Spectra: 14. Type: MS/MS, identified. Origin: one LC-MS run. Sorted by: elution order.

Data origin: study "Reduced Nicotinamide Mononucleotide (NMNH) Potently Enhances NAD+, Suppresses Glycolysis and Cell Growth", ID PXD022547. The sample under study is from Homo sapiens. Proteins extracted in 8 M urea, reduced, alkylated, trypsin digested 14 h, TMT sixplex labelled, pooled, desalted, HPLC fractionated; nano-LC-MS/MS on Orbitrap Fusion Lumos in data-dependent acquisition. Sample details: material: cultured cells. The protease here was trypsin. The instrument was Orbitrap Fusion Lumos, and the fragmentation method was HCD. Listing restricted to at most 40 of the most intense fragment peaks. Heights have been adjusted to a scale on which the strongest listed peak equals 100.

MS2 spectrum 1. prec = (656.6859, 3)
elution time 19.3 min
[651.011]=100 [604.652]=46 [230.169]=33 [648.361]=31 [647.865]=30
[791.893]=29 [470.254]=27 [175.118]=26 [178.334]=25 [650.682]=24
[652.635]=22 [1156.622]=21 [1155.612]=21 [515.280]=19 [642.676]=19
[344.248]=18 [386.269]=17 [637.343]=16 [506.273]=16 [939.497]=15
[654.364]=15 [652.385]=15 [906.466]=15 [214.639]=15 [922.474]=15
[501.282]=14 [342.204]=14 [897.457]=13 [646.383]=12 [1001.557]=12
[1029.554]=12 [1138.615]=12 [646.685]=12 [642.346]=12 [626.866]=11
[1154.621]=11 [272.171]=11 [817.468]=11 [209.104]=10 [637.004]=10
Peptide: (+229.16)-RPAEATSSPTSPERPR
Confidence: 0.90
Next best: -
Assigned peaks: 175.12 y1, 272.17 y2, 214.64 y3^2, 654.36 y5, 939.50 y8, 470.25 y8^2, 791.89 y15^2, 386.27 b1, 342.20 b4^2, 1029.55 b8, 515.28 b8^2, 897.46 b15^2, 637.34 y5-NH3, 922.47 y8-NH3, 506.27 b8-H2O^2, 1001.56 a8, 650.68 parent-H2O^3, 651.01 parent-NH3^3, 230.17 tag ion

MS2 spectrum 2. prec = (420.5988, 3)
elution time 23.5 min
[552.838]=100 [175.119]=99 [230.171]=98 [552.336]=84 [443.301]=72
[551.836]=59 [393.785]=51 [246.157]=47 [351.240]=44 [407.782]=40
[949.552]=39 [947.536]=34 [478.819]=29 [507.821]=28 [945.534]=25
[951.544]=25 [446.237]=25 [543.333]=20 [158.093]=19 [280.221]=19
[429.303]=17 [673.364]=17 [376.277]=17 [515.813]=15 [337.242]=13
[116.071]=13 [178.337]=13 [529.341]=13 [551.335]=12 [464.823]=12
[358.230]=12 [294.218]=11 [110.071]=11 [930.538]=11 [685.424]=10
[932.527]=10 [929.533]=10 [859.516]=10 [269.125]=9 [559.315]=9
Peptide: (+229.16)-K(+229.16)NIAAER
Confidence: 0.99
Next best: -
Assigned peaks: 175.12 y1, 446.24 y4, 673.36 y6, 294.22 b1^2, 351.24 b2^2, 407.78 b3^2, 443.30 b4^2, 478.82 b5^2, 158.09 y1-NH3, 230.17 tag ion

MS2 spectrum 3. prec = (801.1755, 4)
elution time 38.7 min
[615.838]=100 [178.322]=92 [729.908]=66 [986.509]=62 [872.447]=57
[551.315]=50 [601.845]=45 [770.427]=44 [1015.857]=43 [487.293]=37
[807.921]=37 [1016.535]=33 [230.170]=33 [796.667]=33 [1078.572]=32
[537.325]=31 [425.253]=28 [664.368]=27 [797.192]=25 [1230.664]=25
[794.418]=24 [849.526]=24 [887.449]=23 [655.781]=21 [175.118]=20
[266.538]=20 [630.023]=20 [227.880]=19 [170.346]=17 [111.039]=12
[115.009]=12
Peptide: (+229.16)-K(+229.16)QEEQEPTGEEPAVLGGDK(+229.16)ESTR
Confidence: 0.90
Next best: -
Assigned peaks: 175.12 y1, 425.25 y5^2, 1078.57 y8, 729.91 y12^2, 794.42 y13^2, 887.45 y15^2, 986.51 y17^2, 487.29 b4^2, 551.32 b5^2, 1230.66 b6, 615.84 b6^2, 664.37 b7^2, 807.92 b10^2, 872.45 b11^2, 796.67 parent-H2O^4, 230.17 tag ion

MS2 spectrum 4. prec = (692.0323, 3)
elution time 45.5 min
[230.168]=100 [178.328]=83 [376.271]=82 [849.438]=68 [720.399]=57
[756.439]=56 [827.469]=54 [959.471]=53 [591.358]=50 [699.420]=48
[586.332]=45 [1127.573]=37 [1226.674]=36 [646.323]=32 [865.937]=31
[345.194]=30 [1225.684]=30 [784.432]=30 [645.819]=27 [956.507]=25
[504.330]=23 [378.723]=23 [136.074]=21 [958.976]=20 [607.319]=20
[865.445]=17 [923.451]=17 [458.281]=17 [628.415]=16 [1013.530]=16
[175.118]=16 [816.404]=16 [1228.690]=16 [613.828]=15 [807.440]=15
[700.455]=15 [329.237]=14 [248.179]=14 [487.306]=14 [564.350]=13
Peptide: (+229.16)-DVYLSPRDDGYSTK(+229.16)
Confidence: 0.99
Next best: -
Assigned peaks: 376.27 y1, 564.35 y3, 784.43 y5, 865.45 y13^2, 345.19 b1, 607.32 b3, 720.40 b4, 807.44 b5, 645.82 b9^2, 136.07 immonium Y, 230.17 tag ion, 646.32 b9^2 iso1

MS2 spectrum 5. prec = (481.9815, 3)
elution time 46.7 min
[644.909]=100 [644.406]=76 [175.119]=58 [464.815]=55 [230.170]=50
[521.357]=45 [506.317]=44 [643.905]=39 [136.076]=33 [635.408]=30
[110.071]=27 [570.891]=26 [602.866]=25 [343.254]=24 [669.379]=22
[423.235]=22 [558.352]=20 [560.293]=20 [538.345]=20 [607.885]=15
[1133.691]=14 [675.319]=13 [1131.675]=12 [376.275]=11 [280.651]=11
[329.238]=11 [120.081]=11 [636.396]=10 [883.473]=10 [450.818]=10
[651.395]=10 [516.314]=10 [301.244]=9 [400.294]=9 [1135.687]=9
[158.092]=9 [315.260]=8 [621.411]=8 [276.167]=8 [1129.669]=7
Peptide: (+229.16)-VLK(+229.16)EIVER
Confidence: 0.98
Next best: -
Assigned peaks: 175.12 y1, 516.31 y4, 558.35 y7^2, 329.24 b1, 400.29 b3^2, 464.82 b4^2, 521.36 b5^2, 570.89 b6^2, 635.41 b7^2, 158.09 y1-NH3, 301.24 a1, 230.17 tag ion
Apparently also in the isolation window: (+229.16)-IYYVDHFTR/3 at m/z 481.59, with 276.17 y2, 423.24 y3, 506.32 b2, 560.29 y4, 669.38 b3, 675.32 y5, 883.47 b5

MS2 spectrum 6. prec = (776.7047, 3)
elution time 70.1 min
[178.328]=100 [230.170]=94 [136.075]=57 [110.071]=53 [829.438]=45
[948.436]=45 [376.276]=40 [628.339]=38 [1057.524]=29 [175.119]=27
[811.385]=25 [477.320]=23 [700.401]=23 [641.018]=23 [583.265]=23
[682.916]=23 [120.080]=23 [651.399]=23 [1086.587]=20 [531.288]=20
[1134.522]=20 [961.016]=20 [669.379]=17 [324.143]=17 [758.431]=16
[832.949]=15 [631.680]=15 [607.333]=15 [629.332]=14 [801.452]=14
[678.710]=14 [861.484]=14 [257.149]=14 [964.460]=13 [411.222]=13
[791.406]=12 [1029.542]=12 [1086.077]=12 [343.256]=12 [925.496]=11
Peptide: (+229.16)-LNWGEPMHWHLDMYNR
Confidence: 0.99
Next best: -
Assigned peaks: 175.12 y1, 583.27 y4, 811.39 y6, 948.44 y7, 1134.52 y8, 343.26 b1, 700.40 b4, 829.44 b5, 1057.52 b7, 1029.54 a7, 110.07 immonium H, 136.08 immonium Y, 230.17 tag ion

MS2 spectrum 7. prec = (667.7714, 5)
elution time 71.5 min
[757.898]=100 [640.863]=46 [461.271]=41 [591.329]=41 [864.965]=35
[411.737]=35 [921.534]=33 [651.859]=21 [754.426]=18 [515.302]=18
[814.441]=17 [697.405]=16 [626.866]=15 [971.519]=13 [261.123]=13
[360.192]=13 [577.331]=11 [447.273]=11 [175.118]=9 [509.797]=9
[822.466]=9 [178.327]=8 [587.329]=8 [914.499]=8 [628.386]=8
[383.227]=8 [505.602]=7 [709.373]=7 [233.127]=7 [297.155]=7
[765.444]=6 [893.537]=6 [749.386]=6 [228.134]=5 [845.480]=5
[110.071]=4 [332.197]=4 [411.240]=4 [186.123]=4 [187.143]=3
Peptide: (+229.16)-GIDIHGVPYVINVTLPDEK(+229.16)QNYVHR
Confidence: 0.99
Next best: -
Assigned peaks: 175.12 y1, 651.86 y8^2, 709.37 y9^2, 757.90 y10^2, 505.60 y10^3, 814.44 y11^2, 864.97 y12^2, 914.50 y13^2, 971.52 y14^2, 515.30 b3, 628.39 b4, 765.44 b5, 383.23 b5^2, 822.47 b6, 411.74 b6^2, 921.53 b7, 461.27 b7^2, 509.80 b8^2, 591.33 b9^2, 640.86 b10^2, 697.41 b11^2, 754.43 b12^2, 749.39 y10-NH3^2, 845.48 b14-H2O^2, 893.54 a7, 228.13 internal IN, 233.13 internal PY-CO, 261.12 internal PY, 360.19 internal VPY, 110.07 immonium H

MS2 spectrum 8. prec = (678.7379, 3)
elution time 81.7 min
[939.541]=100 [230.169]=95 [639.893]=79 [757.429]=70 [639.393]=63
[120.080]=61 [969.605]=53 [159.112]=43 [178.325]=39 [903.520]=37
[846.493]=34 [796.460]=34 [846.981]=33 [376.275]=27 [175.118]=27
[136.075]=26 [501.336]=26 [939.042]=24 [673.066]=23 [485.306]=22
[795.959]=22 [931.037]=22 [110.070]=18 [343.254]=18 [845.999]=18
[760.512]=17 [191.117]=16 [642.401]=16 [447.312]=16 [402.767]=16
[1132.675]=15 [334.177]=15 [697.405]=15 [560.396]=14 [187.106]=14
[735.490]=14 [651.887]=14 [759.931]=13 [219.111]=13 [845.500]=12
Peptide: (+229.16)-LGLEDFESLK(+229.16)VIGR
Confidence: 0.99
Next best: -
Assigned peaks: 175.12 y1, 501.34 y7^2, 639.39 y9^2, 343.25 b1, 642.40 b4, 757.43 b5, 795.96 b10^2, 845.50 b11^2, 673.07 parent-NH3^3, 120.08 immonium F, 230.17 tag ion, 639.89 y9^2 iso1, 796.46 b10^2 iso1, 846.00 b11^2 iso1, 846.49 b11^2 iso2

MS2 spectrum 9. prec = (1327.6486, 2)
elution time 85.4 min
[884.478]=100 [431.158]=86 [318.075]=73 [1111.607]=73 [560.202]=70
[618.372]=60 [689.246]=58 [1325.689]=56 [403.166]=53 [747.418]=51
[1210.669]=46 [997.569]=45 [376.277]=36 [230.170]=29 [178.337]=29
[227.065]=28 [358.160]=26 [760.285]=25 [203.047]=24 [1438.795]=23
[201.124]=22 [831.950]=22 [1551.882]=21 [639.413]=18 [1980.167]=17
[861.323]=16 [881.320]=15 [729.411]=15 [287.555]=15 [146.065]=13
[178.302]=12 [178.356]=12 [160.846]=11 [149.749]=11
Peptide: (+42.01)-C(+57.02)DIEEATNQLLDVNLHENQK(+229.16)
Confidence: 0.99
Next best: -
Assigned peaks: 376.28 y1, 618.37 y3, 747.42 y4, 884.48 y5, 997.57 y6, 1111.61 y7, 1210.67 y8, 1325.69 y9, 1438.80 y10, 1551.88 y11, 203.05 b1, 318.08 b2, 431.16 b3, 560.20 b4, 689.25 b5, 760.29 b6, 861.32 b7, 729.41 y4-H2O, 831.95 y12-NH3^2, 403.17 a3, 358.16 internal DIE, 230.17 tag ion

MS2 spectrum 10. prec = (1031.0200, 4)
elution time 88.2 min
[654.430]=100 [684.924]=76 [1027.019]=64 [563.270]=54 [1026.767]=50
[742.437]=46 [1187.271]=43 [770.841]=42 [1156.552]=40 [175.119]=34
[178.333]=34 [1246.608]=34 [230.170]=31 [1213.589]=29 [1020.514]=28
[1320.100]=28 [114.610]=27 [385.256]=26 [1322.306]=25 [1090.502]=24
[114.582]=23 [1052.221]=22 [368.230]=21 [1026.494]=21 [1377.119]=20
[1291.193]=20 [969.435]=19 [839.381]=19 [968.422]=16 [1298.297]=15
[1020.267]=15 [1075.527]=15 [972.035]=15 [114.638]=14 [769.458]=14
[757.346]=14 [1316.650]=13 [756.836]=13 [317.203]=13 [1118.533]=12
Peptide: (+229.16)-SMDFEEAERSEPTQALELTEDDIK(+229.16)EDGIVPLR
Confidence: 0.90
Next best: -
Assigned peaks: 175.12 y1, 385.26 y3, 654.43 y6, 769.46 y7, 684.92 y10^2, 742.44 y11^2, 1291.19 y21^2, 317.20 b1, 563.27 b3, 839.38 b5, 968.42 b6, 770.84 b11^2, 969.44 b15^2, 1090.50 b17^2, 1377.12 b22^2, 1156.55 b26^3, 368.23 y3-NH3, 1026.77 parent-NH3^4, 230.17 tag ion, 1027.02 parent-NH3^4 iso1

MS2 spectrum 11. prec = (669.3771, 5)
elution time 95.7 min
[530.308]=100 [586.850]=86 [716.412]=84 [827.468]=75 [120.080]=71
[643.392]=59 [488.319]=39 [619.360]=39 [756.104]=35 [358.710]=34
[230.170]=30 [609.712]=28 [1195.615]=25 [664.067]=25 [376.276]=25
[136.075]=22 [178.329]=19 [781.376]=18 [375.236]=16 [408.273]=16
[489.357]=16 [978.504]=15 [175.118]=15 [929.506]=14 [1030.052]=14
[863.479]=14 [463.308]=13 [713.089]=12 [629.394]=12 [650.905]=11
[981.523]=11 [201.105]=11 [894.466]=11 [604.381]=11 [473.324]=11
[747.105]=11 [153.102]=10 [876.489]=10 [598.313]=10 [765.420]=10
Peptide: (+229.16)-LK(+229.16)DEDLLPSK(+229.16)YFEVDFPMIVTR
Confidence: 0.99
Next best: -
Assigned peaks: 175.12 y1, 375.24 y3, 488.32 y4, 619.36 y5, 716.41 y6, 358.71 y6^2, 863.48 y7, 978.50 y8, 408.27 b3^2, 530.31 b5^2, 586.85 b6^2, 643.39 b7^2, 609.71 b10^3, 664.07 b11^3, 713.09 b12^3, 756.10 b13^3, 827.47 b15^3, 876.49 b16^3, 981.52 internal PSK(+229.16)YFE, 120.08 immonium F, 136.08 immonium Y, 230.17 tag ion

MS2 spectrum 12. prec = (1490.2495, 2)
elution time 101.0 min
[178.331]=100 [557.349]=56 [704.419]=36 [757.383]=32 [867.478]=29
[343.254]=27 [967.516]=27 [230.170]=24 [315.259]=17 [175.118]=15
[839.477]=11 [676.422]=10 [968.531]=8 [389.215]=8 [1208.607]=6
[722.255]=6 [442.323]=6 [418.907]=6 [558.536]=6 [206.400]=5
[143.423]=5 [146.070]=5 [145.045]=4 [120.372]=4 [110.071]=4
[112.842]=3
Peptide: (+229.16)-IVDFYPEDNNSLQTFPIPAAEVDR
Confidence: 0.90
Next best: -
Assigned peaks: 175.12 y1, 389.22 y3, 757.38 y7, 967.52 y9, 343.25 b1, 442.32 b2, 557.35 b3, 704.42 b4, 867.48 b5, 1208.61 b8, 315.26 a1, 676.42 a4, 230.17 tag ion

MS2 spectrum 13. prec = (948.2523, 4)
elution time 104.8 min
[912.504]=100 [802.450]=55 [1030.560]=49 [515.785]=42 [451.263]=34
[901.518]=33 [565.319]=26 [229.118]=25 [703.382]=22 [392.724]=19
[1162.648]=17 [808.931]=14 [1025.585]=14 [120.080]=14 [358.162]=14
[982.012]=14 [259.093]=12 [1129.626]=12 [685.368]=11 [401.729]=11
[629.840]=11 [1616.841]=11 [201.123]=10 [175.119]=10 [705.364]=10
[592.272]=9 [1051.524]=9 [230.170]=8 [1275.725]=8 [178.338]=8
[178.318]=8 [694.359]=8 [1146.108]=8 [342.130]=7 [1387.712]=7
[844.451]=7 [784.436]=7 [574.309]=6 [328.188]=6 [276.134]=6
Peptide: (+229.16)-AAETTVVEVEEIVDIGAFAPEDIHIPQIYVHR
Confidence: 0.90
Next best: -
Assigned peaks: 175.12 y1, 574.31 y4, 912.50 y7, 1025.59 y8, 1162.65 y9, 1275.73 y10, 1616.84 y13, 808.93 y13^2, 844.45 y14^2, 982.01 y17^2, 703.38 b5, 802.45 b6, 901.52 b7, 1030.56 b8, 1129.63 b9, 1387.71 b11, 685.37 b5-H2O, 784.44 b6-H2O, 201.12 internal TV, 229.12 internal VE, 259.09 internal EE, 276.13 internal GAF, 328.19 internal VVE, 342.13 internal PED, 358.16 internal EVE, 592.27 internal PEDIH, 120.08 immonium F, 230.17 tag ion

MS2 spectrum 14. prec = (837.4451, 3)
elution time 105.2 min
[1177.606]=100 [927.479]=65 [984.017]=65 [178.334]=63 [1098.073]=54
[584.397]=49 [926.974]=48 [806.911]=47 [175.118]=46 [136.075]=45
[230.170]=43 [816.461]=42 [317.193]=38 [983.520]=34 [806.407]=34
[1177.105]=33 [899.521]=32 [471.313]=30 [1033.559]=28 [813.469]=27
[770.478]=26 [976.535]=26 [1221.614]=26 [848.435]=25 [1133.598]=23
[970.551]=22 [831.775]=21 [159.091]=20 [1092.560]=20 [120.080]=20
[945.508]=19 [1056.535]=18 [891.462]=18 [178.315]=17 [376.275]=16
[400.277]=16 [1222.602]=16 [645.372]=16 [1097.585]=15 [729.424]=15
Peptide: (+229.16)-GLALWEAYREFESAIVEAAR
Confidence: 0.99
Next best: -
Assigned peaks: 175.12 y1, 317.19 y3, 729.42 y7, 816.46 y8, 945.51 y9, 1092.56 y10, 1221.61 y11, 806.41 y14^2, 400.28 b2, 471.31 b3, 584.40 b4, 770.48 b5, 899.52 b6, 970.55 b7, 645.37 b9^2, 891.46 b13^2, 926.97 b14^2, 983.52 b15^2, 1097.59 b17^2, 927.48 y9-H2O, 831.78 parent-NH3^3, 120.08 immonium F, 136.08 immonium Y, 159.09 immonium W, 230.17 tag ion, 806.91 y14^2 iso1, 984.02 b15^2 iso1